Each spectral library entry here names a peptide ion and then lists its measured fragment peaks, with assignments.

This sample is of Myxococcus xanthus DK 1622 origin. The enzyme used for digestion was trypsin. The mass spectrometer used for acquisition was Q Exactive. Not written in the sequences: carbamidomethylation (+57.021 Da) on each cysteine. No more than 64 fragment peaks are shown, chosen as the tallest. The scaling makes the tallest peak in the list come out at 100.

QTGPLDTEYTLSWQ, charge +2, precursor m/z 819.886
120.081 14
129.102 18
130.050 51 y1-NH3+
130.065 23
132.081 13
136.076 23 Y immonium
147.076 100 y1+
147.113 6
159.078 4 internal-TG
159.092 92 W immonium
170.060 7
173.128 4 internal-LS-CO
175.118 10
183.149 4
185.092 5
185.128 4
187.087 6
187.144 4 internal-TL-CO
197.129 4 internal-TL-H2O
201.123 6 internal-LS
215.139 5 internal-TL
230.113 7 b2+
232.140 4
246.124 15 internal-SW-CO
247.108 4 internal-YT-H2O
256.129 6 internal-TGP
265.117 4 internal-YT
274.119 23 internal-SW
284.161 6
288.134 4
299.102 16
316.129 27 y2-NH3+
326.171 11 internal-PLD
333.155 40 y2+
367.162 4 b4-NH3+
369.214 4 internal-TGPL
383.193 9 internal-GPLD
420.189 10 y3+
452.253 9
480.244 10 b5-NH3+
484.240 6
544.748 6
594.289 7 b6-H2O+
595.271 8 b6-NH3+
678.311 5
695.338 5 b7-H2O+
696.318 7 b7-NH3+
807.358 6
824.383 6 b8-H2O+
825.369 4 b8-NH3+
842.392 9 b8+
887.460 5
940.560 4
965.503 4
987.447 5 b9-H2O+
1005.456 6 b9+
1027.603 5
1088.492 8 b10-H2O+
1106.515 4 b10+
1127.664 4
1201.570 5 b11-H2O+
1269.730 4
1270.589 7
1288.602 7 b12-H2O+
How sure: secure, 99%

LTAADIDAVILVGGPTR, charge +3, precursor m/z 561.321
120.081 100
120.089 7
129.103 22
136.076 12
143.118 10
147.113 11
157.134 33
158.093 8 y1-NH3+
159.091 7
175.119 46 y1+
183.150 20
185.092 6
185.129 23
187.145 10 a2+
191.118 9
197.129 10 b2-H2O+
201.123 11
211.144 6
213.087 12
215.141 8 b2+
227.176 10
233.165 9
246.156 60
258.110 11 internal-AAD
268.166 8 b3-H2O+
300.126 6
300.158 6 internal-ADI
326.171 8
339.206 7 b4-H2O+
361.183 8
430.242 26 y4+
438.232 6
458.235 8
474.270 6
487.262 61 y5+
530.303 10
531.296 10
586.331 54 y6+
610.330 7
617.339 18
699.413 35 y7+
716.403 10
749.398 7
758.399 9
771.392 8 b8+
820.435 8
852.458 10 b9-H2O+
862.466 8
870.460 7 b9+
968.537 26
How sure: secure, 99%

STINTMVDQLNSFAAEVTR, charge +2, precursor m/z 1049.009
175.119 16 y1+
189.087 10 b2+
201.087 13 internal-AE
215.139 6 internal-TI
216.098 21 internal-NT
227.102 6
228.134 14 internal-IN
256.129 17
274.140 12
276.167 18 y2+
284.160 20 b3-H2O+
311.174 9
312.153 8
329.182 14 internal-TIN
330.163 9
347.139 9 internal-NTM
375.235 22 y3+
416.214 7 b4+
446.206 9 internal-NTMV
481.242 9
499.253 19 b5-H2O+
500.243 7
503.251 7
504.277 19 y4+
517.266 16 b5+
537.268 6
555.281 7
567.274 8
575.314 26 y5+
585.285 10
603.296 7
612.275 9
630.291 17 b6-H2O+
631.283 6
646.353 28 y6+
648.303 7 b6+
649.357 28
650.359 33
699.375 9
729.363 9 b7-H2O+
730.353 9
793.422 21 y7+
813.422 8
880.451 31 y8+
899.482 9
994.493 62 y9+
1107.579 40 y10+
1137.581 14
1138.585 33
1139.587 47
1218.612 12 y11-NH3+
1235.636 38 y11+
1249.623 8
1250.623 12
1333.642 11 y12-NH3+
1350.665 100 y12+
1379.728 10
1380.735 18
1432.715 8 y13-NH3+
1449.733 73 y13+
1494.806 6
1580.769 35 y14+
1681.821 21 y15+
1795.856 10 y16+
How sure: probable, 90%

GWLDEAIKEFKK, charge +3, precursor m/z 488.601
102.055 12 E immonium
104.053 9
110.072 31
120.081 32 F immonium
129.102 88 y1-H2O+
130.065 12
130.086 27 y1-NH3+
132.081 81
136.076 25
143.118 4
147.113 42 y1+
157.133 14 internal-AI-CO
159.091 17 W immonium
169.134 9
170.060 12
171.092 4
171.112 5
173.128 11
175.119 30
183.113 11
183.149 11
185.128 5 internal-AI
187.087 53
198.103 5
199.087 17
199.107 5
199.180 9
201.087 5 internal-EA
201.124 21 internal-LD-CO
211.144 13
215.140 5
216.113 100 a2+
217.081 5 internal-DE-CO
227.552 4
229.118 30 internal-LD
244.108 71 b2+
245.076 17 internal-DE
260.197 9
272.175 4
275.207 5 y2+
276.169 8 internal-FK
316.115 13 internal-DEA
321.688 3
358.161 12 internal-LDE
405.213 4 internal-KEF
422.275 4 y3+
429.197 18 internal-LDEA
431.747 9
432.264 5 y7++
496.794 18 y8++
533.308 15 y4-H2O+
551.316 14 y4+
554.309 27 y9++
610.848 40 y10++
665.357 4
666.358 11
670.363 4
679.414 15 y5+
716.402 5
722.411 4
792.490 13 y6+
799.420 8
863.526 11 y7+
992.579 4 y8+
How sure: secure, 99%

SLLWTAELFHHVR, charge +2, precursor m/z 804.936
120.081 4 F immonium
129.102 4
130.065 7
132.081 5
136.075 4
141.102 9
159.092 66 W immonium
173.129 53 a2+
175.119 23 y1+
187.087 4
201.123 94 b2+
260.140 3 internal-WT-CO
269.187 8
272.178 10 internal-LW-CO
274.187 16 y2+
276.167 5
284.159 4
288.135 8 internal-WT
300.171 13 internal-LW
302.135 4 internal-TAE
314.207 41 b3+
341.159 4
355.199 3
383.210 2 internal-LWT-H2O
394.221 3 y3-NH3+
401.219 4 internal-LWT
411.247 29 y3+
455.267 3
468.284 3
472.297 4
482.277 2 b4-H2O+
488.214 2 internal-WTAE
500.287 13 b4+
504.774 7 y8++
546.290 4 y9-H2O++
548.305 33 y4+
555.296 15 y9++
583.323 4 b5-H2O+
601.334 5 b5+
639.334 3 y10-H2O++
639.823 9 y10-NH3++
648.336 22 y10++
654.360 3 b6-H2O+
695.374 32 y5+
704.878 15 y11++
783.409 3 b7-H2O+
795.937 3 precursor-H2O++
796.429 3 precursor-NH3++
801.420 3 b7+
808.458 31 y6+
935.488 3
937.501 37 y7+
991.517 3 y8-NH3+
1008.538 60 y8+
1065.564 3
1091.583 4 y9-H2O+
1092.561 7 y9-NH3+
1109.586 100 y9+
1198.642 3
1277.669 4
1278.649 4 y10-NH3+
1295.665 56 y10+
1335.697 3 b11+
1408.757 9 y11+
How sure: secure, 99%